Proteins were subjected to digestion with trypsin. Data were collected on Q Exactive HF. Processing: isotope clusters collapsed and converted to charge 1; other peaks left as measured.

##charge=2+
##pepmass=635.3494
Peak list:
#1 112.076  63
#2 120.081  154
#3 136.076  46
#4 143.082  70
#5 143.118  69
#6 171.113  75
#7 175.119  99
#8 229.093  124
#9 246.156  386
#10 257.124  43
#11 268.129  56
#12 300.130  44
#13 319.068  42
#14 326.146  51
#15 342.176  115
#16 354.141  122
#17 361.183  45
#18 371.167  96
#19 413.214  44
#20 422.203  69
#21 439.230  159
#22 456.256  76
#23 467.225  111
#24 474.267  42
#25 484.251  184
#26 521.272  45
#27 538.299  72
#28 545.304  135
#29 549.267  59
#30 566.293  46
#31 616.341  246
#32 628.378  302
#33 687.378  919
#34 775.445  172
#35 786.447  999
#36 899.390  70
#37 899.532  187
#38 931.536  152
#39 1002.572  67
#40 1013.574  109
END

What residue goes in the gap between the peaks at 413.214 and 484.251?
The difference is 71.037, which corresponds to alanine (A), residue mass 71.037.

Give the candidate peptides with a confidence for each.
1) QLNGARGVIDAR, highly likely

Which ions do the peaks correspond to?
y1 175.119; y2 246.156; y3 361.183; y4 474.267; b4 413.214; b5 484.251; y4-H2O 456.256; b5-NH3 467.225

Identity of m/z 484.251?
Ion b5 is the peak at m/z 484.251: the first 5 residues (QLNGA), charge 1+.

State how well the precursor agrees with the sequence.
Theory gives m/z 635.3547; the error is then -8.4 ppm.

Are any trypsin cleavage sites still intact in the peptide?
Missed after R6; count 1.